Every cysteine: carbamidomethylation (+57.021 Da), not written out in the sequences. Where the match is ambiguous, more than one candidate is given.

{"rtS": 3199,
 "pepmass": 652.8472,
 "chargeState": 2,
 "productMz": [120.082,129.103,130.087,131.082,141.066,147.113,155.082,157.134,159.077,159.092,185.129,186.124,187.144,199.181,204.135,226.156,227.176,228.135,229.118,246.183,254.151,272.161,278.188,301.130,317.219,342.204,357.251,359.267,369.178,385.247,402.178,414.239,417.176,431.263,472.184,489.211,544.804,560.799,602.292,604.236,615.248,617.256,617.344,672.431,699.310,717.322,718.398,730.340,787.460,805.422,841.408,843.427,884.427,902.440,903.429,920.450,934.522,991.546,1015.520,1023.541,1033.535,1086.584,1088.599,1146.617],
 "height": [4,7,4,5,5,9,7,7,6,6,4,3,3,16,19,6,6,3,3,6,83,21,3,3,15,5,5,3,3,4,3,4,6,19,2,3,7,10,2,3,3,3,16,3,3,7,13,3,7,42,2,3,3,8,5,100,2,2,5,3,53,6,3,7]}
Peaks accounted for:
y1+ 147.113
y2+ 204.135
y3+ 317.219
y4+ 431.263
y5+ 617.344
y7+ 805.422
y8+ 920.450
y9+ 1033.535
y10+ 1146.617
b2+ 159.077
b3+ 272.161
b4+ 385.247
y1-H2O+ 129.103
y1-NH3+ 130.087
y2-H2O+ 186.124
y4-NH3+ 414.239
y8-H2O+ 902.440
y8-NH3+ 903.429
y9-H2O+ 1015.520
b2-H2O+ 141.066
b3-H2O+ 254.151
a2+ 131.082
a4+ 357.251
internal LL-CO 199.181
internal LL 227.176
internal NL 228.135
internal LD 229.118
internal WN 301.130
internal LLD 342.204
internal TWN 402.178
internal STWN 489.211
imm(W) 159.092
Leading candidate: GTLLDSTWNLGK (very high)
Mods: none; Calculated monoisotopic mass: 1303.6772 Da; Error: +2.0 ppm; Species: Homo sapiens; Measured neutral mass: 1303.680 Da; Order not shown by the fragments: G1-T2, S6-T7

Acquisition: The analysed material came from Homo sapiens. Fragmentation method: HCD.